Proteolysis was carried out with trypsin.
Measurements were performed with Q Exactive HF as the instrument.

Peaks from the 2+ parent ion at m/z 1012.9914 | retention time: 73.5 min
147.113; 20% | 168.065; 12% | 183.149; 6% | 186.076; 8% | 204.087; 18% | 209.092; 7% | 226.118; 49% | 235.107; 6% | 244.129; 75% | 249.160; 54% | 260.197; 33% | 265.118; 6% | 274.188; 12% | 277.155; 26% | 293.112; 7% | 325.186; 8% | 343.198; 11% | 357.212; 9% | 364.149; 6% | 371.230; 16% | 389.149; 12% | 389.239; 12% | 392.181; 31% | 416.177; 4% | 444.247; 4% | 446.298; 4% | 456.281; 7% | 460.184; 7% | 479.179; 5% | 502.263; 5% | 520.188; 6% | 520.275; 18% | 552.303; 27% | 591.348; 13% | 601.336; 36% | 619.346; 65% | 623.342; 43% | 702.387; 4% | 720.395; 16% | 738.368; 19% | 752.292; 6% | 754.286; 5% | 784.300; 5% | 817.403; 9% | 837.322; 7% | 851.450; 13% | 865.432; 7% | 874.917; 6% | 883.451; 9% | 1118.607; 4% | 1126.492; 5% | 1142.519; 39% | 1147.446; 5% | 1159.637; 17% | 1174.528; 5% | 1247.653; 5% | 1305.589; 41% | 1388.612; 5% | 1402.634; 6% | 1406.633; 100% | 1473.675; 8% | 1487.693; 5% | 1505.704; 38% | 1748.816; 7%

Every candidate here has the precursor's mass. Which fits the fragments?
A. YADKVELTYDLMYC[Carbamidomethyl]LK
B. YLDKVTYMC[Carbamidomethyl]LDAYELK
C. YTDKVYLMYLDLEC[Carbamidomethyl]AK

Option B.

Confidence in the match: near certain
Peak annotations: 147.113 y1 | 260.197 y2 | 389.239 y3 | 552.303 y4 | 623.342 y5 | 738.368 y6 | 851.450 y7 | 1142.519 y9 | 1305.589 y10 | 1406.633 y11 | 1505.704 y12 | 817.403 y13 2+ | 1748.816 y14 | 874.917 y14 2+ | 277.155 b2 | 392.181 b3 | 520.275 b4 | 619.346 b5 | 720.395 b6 | 883.451 b7 | 1174.528 b9 | 1402.634 b11 | 1473.675 b12 | 371.230 y3-H2O | 1388.612 y11-H2O | 1487.693 y12-H2O | 502.263 b4-H2O | 601.336 b5-H2O | 702.387 b6-H2O | 249.160 a2 | 591.348 a5 | 235.107 int AY | 244.129 int DK | 265.118 int TY | 293.112 int YE | 343.198 int DKV | 357.212 int LDK | 364.149 int AYE | 389.149 int C[Carbamidomethyl]LD | 444.247 int DKVT | 456.281 int LDKV | 460.184 int C[Carbamidomethyl]LDA | 479.179 int DAYE | 520.188 int MC[Carbamidomethyl]LD